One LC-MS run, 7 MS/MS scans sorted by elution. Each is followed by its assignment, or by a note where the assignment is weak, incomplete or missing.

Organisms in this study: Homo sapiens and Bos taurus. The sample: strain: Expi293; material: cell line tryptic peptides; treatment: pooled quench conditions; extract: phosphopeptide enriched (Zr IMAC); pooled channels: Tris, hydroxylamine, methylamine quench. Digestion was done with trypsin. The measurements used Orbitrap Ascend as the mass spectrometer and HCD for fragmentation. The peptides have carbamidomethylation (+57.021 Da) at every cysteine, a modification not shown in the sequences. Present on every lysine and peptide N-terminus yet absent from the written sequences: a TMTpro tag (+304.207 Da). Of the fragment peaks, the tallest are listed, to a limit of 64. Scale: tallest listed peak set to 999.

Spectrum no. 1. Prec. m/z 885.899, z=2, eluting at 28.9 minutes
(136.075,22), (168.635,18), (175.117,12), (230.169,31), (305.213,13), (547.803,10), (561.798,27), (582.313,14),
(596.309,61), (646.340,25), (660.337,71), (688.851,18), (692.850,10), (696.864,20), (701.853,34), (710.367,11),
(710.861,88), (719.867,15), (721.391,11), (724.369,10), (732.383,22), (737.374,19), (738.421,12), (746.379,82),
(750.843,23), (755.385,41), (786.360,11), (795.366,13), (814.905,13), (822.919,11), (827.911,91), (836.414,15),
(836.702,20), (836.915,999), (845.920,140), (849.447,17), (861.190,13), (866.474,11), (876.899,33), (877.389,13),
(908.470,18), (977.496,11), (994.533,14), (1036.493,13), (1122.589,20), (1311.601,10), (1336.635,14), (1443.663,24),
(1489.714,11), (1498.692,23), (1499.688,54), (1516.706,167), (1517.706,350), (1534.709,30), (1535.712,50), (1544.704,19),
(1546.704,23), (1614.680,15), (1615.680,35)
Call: GGYRQQQS(+79.97)QTAY
Probability: 99%
Elemental formula: C66[13C]7H113N20[15N]2O27P | Theoretical neutral mass: 1769.8059 Da | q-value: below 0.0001 | Measured neutral mass: 1769.783 Da
Fragment assignments:
(136.075,22) Imm-Y, (168.635,18) unknown, (175.117,12) unknown, (230.169,31) unknown, (305.213,13) cleaved tag, (547.803,10) unknown, (561.798,27) b7++, (582.313,14) b3,
(596.309,61) b8-H3PO4++, (646.340,25) unknown, (660.337,71) b9-H3PO4++, (688.851,18) unknown, (692.850,10) unknown, (696.864,20) unknown, (701.853,34) unknown, (710.367,11) unknown,
(710.861,88) b10-H3PO4++, (719.867,15) unknown, (721.391,11) b4-NH3, (724.369,10) unknown, (732.383,22) unknown, (737.374,19) unknown, (738.421,12) b4, (746.379,82) b11-H3PO4++,
(750.843,23) b10-H2O++, (755.385,41) unknown, (786.360,11) b11-H2O++, (795.366,13) b11++, (814.905,13) unknown, (822.919,11) unknown, (827.911,91) unknown, (836.414,15) unknown,
(836.702,20) unknown, (836.915,999) precursor-H3PO4++, (845.920,140) unknown, (849.447,17) b5-NH3, (861.190,13) unknown, (866.474,11) b5, (876.899,33) precursor-H2O++, (877.389,13) precursor-NH3++,
(908.470,18) unknown, (977.496,11) b6-NH3, (994.533,14) b6, (1036.493,13) unknown, (1122.589,20) b7, (1311.601,10) y11-H3PO4, (1336.635,14) unknown, (1443.663,24) unknown,
(1489.714,11) unknown, (1498.692,23) unknown, (1499.688,54) unknown, (1516.706,167) unknown, (1517.706,350) unknown, (1534.709,30) unknown, (1535.712,50) unknown, (1544.704,19) unknown,
(1546.704,23) unknown, (1614.680,15) unknown, (1615.680,35) unknown

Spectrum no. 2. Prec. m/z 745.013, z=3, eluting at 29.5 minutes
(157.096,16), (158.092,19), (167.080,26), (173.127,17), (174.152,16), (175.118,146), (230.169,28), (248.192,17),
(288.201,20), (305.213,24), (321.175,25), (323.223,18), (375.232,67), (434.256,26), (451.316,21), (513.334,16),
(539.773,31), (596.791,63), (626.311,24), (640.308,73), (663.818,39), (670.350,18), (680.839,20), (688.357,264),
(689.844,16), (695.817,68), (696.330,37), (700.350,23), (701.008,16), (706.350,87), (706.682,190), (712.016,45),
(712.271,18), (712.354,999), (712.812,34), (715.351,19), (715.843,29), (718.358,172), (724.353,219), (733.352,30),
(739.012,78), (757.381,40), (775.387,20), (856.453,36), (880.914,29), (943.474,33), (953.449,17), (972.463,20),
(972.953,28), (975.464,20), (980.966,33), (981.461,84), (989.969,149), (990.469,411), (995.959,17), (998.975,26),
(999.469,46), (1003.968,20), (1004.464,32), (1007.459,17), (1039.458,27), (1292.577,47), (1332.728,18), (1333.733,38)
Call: ERESSANNSVS(+79.97)PSESLR
Probability: 98%
Elemental formula: C80[13C]7H147N26[15N]2O38P | Theoretical neutral mass: 2232.0344 Da | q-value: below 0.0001 | Measured neutral mass: 2232.017 Da
Fragment assignments:
(157.096,16) unknown, (158.092,19) y1-NH3, (167.080,26) unknown, (173.127,17) unknown, (174.152,16) unknown, (175.118,146) y1, (230.169,28) unknown, (248.192,17) unknown,
(288.201,20) y2, (305.213,24) cleaved tag, (321.175,25) unknown, (323.223,18) unknown, (375.232,67) y3, (434.256,26) b1, (451.316,21) unknown, (513.334,16) unknown,
(539.773,31) b7++, (596.791,63) b8++, (626.311,24) unknown, (640.308,73) b9++, (663.818,39) unknown, (670.350,18) y6-H2O, (680.839,20) b10-H2O++, (688.357,264) y6,
(689.844,16) b10++, (695.817,68) unknown, (696.330,37) unknown, (700.350,23) unknown, (701.008,16) unknown, (706.350,87) unknown, (706.682,190) unknown, (712.016,45) unknown,
(712.271,18) unknown, (712.354,999) precursor-H3PO4+++, (712.812,34) unknown, (715.351,19) unknown, (715.843,29) unknown, (718.358,172) unknown, (724.353,219) b11-H3PO4++, (733.352,30) unknown,
(739.012,78) precursor-H2O+++, (757.381,40) y7-H3PO4, (775.387,20) unknown, (856.453,36) y8-H3PO4, (880.914,29) b14-H3PO4++, (943.474,33) y9-H3PO4, (953.449,17) unknown, (972.463,20) unknown,
(972.953,28) unknown, (975.464,20) unknown, (980.966,33) b16-H3PO4++, (981.461,84) unknown, (989.969,149) unknown, (990.469,411) unknown, (995.959,17) unknown, (998.975,26) unknown,
(999.469,46) unknown, (1003.968,20) unknown, (1004.464,32) unknown, (1007.459,17) unknown, (1039.458,27) unknown, (1292.577,47) unknown, (1332.728,18) unknown, (1333.733,38) unknown

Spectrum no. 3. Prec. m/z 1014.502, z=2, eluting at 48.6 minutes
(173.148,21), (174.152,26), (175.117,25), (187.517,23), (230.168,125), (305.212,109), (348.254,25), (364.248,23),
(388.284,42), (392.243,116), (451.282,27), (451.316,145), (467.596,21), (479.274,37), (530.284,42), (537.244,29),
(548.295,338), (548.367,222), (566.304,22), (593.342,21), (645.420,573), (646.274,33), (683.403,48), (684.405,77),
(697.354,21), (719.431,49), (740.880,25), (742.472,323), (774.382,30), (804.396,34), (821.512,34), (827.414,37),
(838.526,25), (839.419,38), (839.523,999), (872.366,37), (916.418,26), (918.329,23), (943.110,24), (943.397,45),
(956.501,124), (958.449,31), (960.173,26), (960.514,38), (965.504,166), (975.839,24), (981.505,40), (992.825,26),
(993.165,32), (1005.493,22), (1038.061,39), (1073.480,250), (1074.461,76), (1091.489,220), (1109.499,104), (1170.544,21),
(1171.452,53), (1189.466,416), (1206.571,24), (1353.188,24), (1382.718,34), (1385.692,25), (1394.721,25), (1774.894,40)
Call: SSS(+79.97)PEAMDPPPPK
Probability: 98%
Elemental formula: C73[13C]14H141N16[15N]4O30PS | Theoretical neutral mass: 2026.9932 Da | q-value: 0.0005 | From protein: Zinc finger protein 580 (ZNF580, Q9UK33) | Measured neutral mass: 2026.989 Da
Fragment assignments:
(173.148,21) unknown, (174.152,26) unknown, (175.117,25) unknown, (187.517,23) unknown, (230.168,125) unknown, (305.212,109) cleaved tag, (348.254,25) unknown, (364.248,23) a1,
(388.284,42) unknown, (392.243,116) b1, (451.282,27) a2, (451.316,145) y1, (467.596,21) unknown, (479.274,37) b2, (530.284,42) unknown, (537.244,29) unknown,
(548.295,338) b3-H3PO4, (548.367,222) y2, (566.304,22) unknown, (593.342,21) unknown, (645.420,573) y3, (646.274,33) b3, (683.403,48) unknown, (684.405,77) unknown,
(697.354,21) unknown, (719.431,49) unknown, (740.880,25) unknown, (742.472,323) y4, (774.382,30) b5-H3PO4, (804.396,34) unknown, (821.512,34) unknown, (827.414,37) unknown,
(838.526,25) unknown, (839.419,38) unknown, (839.523,999) y5, (872.366,37) b5, (916.418,26) unknown, (918.329,23) unknown, (943.110,24) unknown, (943.397,45) b6,
(956.501,124) unknown, (958.449,31) unknown, (960.173,26) unknown, (960.514,38) unknown, (965.504,166) precursor-H3PO4++, (975.839,24) unknown, (981.505,40) unknown, (992.825,26) unknown,
(993.165,32) unknown, (1005.493,22) precursor-H2O++, (1038.061,39) unknown, (1073.480,250) unknown, (1074.461,76) unknown, (1091.489,220) b8-H3PO4, (1109.499,104) unknown, (1170.544,21) unknown,
(1171.452,53) b8-H2O, (1189.466,416) b8, (1206.571,24) unknown, (1353.188,24) unknown, (1382.718,34) y10, (1385.692,25) unknown, (1394.721,25) unknown, (1774.894,40) unknown

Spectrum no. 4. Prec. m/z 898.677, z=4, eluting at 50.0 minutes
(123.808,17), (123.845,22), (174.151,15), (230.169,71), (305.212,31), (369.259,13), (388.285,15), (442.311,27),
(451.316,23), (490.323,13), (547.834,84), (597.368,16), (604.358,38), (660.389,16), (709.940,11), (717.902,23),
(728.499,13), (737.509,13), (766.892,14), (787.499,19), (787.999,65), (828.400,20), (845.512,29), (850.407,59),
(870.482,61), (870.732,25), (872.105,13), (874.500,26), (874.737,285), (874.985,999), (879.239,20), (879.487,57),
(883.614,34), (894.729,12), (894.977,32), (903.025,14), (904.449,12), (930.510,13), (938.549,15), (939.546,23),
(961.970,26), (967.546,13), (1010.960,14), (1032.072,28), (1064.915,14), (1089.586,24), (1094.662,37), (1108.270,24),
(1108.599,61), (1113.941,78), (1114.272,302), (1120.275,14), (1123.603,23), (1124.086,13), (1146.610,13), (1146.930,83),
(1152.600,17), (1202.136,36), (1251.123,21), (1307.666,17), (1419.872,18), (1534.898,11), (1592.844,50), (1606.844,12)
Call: VAEPGAEATSSTGEES(+79.97)GSEHPPAVPMHNK
Probability: 15%
Runners-up: VAEPGAEATSS(+79.97)TGEESGSEHPPAVPMHNK 10%; VAEPGAEATS(+79.97)STGEESGSEHPPAVPMHNK 10%; VAEPGAEATSSTGEESGS(+79.97)EHPPAVPMHNK 10%; anything else 55%
Measured neutral mass: 3590.679 Da
Fragment assignments under the best match:
(123.808,17) unknown, (123.845,22) unknown, (174.151,15) unknown, (230.169,71) unknown, (305.212,31) cleaved tag, (369.259,13) unknown, (388.285,15) unknown, (442.311,27) unknown,
(451.316,23) y1, (490.323,13) unknown, (547.834,84) unknown, (597.368,16) unknown, (604.358,38) b3, (660.389,16) unknown, (709.940,11) unknown, (717.902,23) unknown,
(728.499,13) unknown, (737.509,13) unknown, (766.892,14) unknown, (787.499,19) unknown, (787.999,65) unknown, (828.400,20) unknown, (845.512,29) unknown, (850.407,59) unknown,
(870.482,61) unknown, (870.732,25) unknown, (872.105,13) unknown, (874.500,26) unknown, (874.737,285) unknown, (874.985,999) unknown, (879.239,20) unknown, (879.487,57) unknown,
(883.614,34) unknown, (894.729,12) unknown, (894.977,32) unknown, (903.025,14) unknown, (904.449,12) unknown, (930.510,13) y5, (938.549,15) unknown, (939.546,23) unknown,
(961.970,26) unknown, (967.546,13) unknown, (1010.960,14) unknown, (1032.072,28) unknown, (1064.915,14) unknown, (1089.586,24) unknown, (1094.662,37) unknown, (1108.270,24) unknown,
(1108.599,61) unknown, (1113.941,78) unknown, (1114.272,302) unknown, (1120.275,14) unknown, (1123.603,23) unknown, (1124.086,13) unknown, (1146.610,13) unknown, (1146.930,83) unknown,
(1152.600,17) unknown, (1202.136,36) unknown, (1251.123,21) unknown, (1307.666,17) unknown, (1419.872,18) unknown, (1534.898,11) unknown, (1592.844,50) unknown, (1606.844,12) unknown

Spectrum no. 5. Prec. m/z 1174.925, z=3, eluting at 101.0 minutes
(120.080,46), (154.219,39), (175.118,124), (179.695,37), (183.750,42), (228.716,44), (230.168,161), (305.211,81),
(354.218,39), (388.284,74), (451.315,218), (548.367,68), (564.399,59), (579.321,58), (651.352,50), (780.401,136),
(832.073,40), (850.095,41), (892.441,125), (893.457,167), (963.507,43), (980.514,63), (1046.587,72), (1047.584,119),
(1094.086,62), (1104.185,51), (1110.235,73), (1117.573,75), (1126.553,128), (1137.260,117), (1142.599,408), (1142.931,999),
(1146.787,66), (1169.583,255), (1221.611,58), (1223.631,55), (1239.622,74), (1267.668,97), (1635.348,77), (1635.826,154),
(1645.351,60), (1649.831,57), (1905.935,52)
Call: TSSAELSTSAPDEPLLQKS(+79.97)PSESFIGR
Probability: 80%
Runners-up: anything else 20%
Measured neutral mass: 3521.753 Da
Fragment assignments:
(120.080,46) Imm-F, (154.219,39) unknown, (175.118,124) y1, (179.695,37) unknown, (183.750,42) unknown, (228.716,44) unknown, (230.168,161) unknown, (305.211,81) cleaved tag,
(354.218,39) unknown, (388.284,74) unknown, (451.315,218) unknown, (548.367,68) unknown, (564.399,59) unknown, (579.321,58) y5, (651.352,50) b4, (780.401,136) b5,
(832.073,40) unknown, (850.095,41) unknown, (892.441,125) y8, (893.457,167) unknown, (963.507,43) y14-NH3++, (980.514,63) b7, (1046.587,72) unknown, (1047.584,119) unknown,
(1094.086,62) unknown, (1104.185,51) unknown, (1110.235,73) unknown, (1117.573,75) unknown, (1126.553,128) unknown, (1137.260,117) unknown, (1142.599,408) y17++, (1142.931,999) unknown,
(1146.787,66) unknown, (1169.583,255) y18-NH3++, (1221.611,58) y19++, (1223.631,55) unknown, (1239.622,74) b10, (1267.668,97) unknown, (1635.348,77) unknown, (1635.826,154) unknown,
(1645.351,60) unknown, (1649.831,57) unknown, (1905.935,52) unknown

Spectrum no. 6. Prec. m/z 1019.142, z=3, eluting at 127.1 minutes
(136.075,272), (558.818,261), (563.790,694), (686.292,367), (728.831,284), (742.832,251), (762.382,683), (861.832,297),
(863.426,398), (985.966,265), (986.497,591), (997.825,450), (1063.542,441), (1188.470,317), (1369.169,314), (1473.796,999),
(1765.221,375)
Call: RS(+79.97)SEASQS(+79.97)DGLPSLLSLTPAQQYR
Probability: 10%
Runners-up: RSS(+79.97)EASQS(+79.97)DGLPSLLSLTPAQQYR 10%; RSSEAS(+79.97)QS(+79.97)DGLPSLLSLTPAQQYR 10%; RSS(+79.97)EAS(+79.97)QSDGLPSLLSLTPAQQYR 10%; anything else 60%
Measured neutral mass: 3054.404 Da
Fragment assignments under the best match:
(136.075,272) Imm-Y, (558.818,261) unknown, (563.790,694) unknown, (686.292,367) b10-H3PO4++, (728.831,284) unknown, (742.832,251) b11-H3PO4++, (762.382,683) y6, (861.832,297) unknown,
(863.426,398) y7, (985.966,265) unknown, (986.497,591) precursor-H3PO4+++, (997.825,450) unknown, (1063.542,441) y9, (1188.470,317) unknown, (1369.169,314) unknown, (1473.796,999) y13,
(1765.221,375) unknown

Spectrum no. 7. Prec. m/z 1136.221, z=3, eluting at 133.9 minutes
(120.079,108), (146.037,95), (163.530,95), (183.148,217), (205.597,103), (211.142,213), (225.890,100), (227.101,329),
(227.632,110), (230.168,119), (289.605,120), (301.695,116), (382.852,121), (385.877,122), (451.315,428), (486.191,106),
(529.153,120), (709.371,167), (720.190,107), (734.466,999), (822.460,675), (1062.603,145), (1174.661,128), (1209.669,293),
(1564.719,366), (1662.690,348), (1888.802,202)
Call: STFS(+79.97)LPEEEEEPEPLVFAEQPSVK
Probability: 50%
Runners-up: S(+79.97)TFSLPEEEEEPEPLVFAEQPSVK 30%; ST(+79.97)FSLPEEEEEPEPLVFAEQPSVK 5%
Measured neutral mass: 3405.641 Da
Fragment assignments under the best match:
(120.079,108) Imm-F, (146.037,95) unknown, (163.530,95) unknown, (183.148,217) int. LP-CO, (205.597,103) unknown, (211.142,213) int. LP, (225.890,100) unknown, (227.101,329) int. PE,
(227.632,110) unknown, (230.168,119) unknown, (289.605,120) unknown, (301.695,116) unknown, (382.852,121) unknown, (385.877,122) unknown, (451.315,428) y1, (486.191,106) unknown,
(529.153,120) unknown, (709.371,167) b4-H3PO4, (720.190,107) unknown, (734.466,999) y4, (822.460,675) b5-H3PO4, (1062.603,145) y7, (1174.661,128) unknown, (1209.669,293) y8,
(1564.719,366) b11-H3PO4, (1662.690,348) b11, (1888.802,202) b13